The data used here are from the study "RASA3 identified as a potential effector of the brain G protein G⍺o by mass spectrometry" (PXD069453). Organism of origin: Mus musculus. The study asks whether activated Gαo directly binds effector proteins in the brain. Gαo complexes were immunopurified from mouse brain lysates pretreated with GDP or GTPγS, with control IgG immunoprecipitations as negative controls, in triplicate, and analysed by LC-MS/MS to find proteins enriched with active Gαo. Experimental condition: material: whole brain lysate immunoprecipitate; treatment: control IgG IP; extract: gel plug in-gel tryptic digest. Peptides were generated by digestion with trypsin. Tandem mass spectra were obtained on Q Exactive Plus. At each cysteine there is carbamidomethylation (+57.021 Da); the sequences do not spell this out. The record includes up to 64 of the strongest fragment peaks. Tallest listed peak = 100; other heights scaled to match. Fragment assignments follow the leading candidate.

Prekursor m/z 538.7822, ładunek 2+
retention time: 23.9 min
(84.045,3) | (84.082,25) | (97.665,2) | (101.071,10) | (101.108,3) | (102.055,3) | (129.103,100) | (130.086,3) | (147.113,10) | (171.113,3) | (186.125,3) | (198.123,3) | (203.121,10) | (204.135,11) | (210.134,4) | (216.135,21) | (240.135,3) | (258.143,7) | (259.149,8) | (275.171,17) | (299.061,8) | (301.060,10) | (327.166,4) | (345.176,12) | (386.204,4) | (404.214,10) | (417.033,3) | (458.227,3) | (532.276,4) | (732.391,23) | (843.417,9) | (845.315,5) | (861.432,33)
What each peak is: y1 = 147.113 | y2 = 204.135 | y3 = 275.171 | y4 = 404.214 | y5 = 532.276 | y7 = 732.391 | y8 = 861.432 | b2 = 216.135 | b3 = 345.176 | y1-H2O = 129.103 | y1-NH3 = 130.086 | y2-H2O = 186.125 | y3-NH3 = 258.143 | y4-H2O = 386.204 | y8-H2O = 843.417 | b2-H2O = 198.123 | b3-H2O = 327.166 | internal ESLQ = 458.227 | imm. E-H2O = 84.045 | imm. K-NH3 = 84.082 | imm. Q = 101.071 | imm. K = 101.108 | imm. E = 102.055
Possible sequences:
#1 SKESLQEAGK [0.99]
Mods: none
Theoretical neutral mass: 1075.5510 Da
Precursor mass error: -1.0 ppm
Matched intensity: 85%
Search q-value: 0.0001
Source protein: Monocarboxylate transporter 1 (Slc16a1, P53986)
Protein positions: 210-219
Precursor neutral mass: 1075.550 Da